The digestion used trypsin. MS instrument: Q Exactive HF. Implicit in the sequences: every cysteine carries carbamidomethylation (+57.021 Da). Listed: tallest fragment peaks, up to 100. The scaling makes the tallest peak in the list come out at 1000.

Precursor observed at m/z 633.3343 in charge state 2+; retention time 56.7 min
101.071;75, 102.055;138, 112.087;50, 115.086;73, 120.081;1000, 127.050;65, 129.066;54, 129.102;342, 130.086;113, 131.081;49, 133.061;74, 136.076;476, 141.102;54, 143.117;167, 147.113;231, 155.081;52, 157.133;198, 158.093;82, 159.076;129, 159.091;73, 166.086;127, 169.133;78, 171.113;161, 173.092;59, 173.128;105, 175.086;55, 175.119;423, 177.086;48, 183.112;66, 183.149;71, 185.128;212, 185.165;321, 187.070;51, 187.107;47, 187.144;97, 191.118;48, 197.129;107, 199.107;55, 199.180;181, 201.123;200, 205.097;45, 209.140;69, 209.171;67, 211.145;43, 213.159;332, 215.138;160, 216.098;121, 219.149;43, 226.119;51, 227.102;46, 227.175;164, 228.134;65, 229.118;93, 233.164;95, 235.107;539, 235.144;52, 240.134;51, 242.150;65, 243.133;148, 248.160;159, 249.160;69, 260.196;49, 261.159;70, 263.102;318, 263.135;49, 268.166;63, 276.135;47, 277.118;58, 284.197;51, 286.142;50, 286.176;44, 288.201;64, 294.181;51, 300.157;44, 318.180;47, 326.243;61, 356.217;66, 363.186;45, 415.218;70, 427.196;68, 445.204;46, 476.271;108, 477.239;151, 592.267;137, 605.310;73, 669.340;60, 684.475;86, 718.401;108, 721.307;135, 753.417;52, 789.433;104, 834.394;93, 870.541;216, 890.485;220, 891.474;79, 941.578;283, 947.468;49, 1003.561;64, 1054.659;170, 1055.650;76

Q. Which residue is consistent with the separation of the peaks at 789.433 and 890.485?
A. Gap 101.052: threonine (T), residue mass 101.048.

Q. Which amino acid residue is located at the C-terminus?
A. Lysine, written K.

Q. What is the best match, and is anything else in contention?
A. DFITALQ[+0.9840]LDTK, 0.99

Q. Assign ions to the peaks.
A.
ion	m/z
y1	147.113
y2	248.160
y3	363.186
y4	476.271
y5	605.310
y6	718.401
y7	789.433
y8	890.485
y9	1003.561
b2	263.102
b4	477.239
y1-H2O	129.102
y1-NH3	130.086
a2	235.107
int(ITA-H2O)	268.166
int(ITA)	286.176
int(LQ[+0.9840]L)	356.217
int(TALQ[+0.9840])	415.218
Imm-F	120.081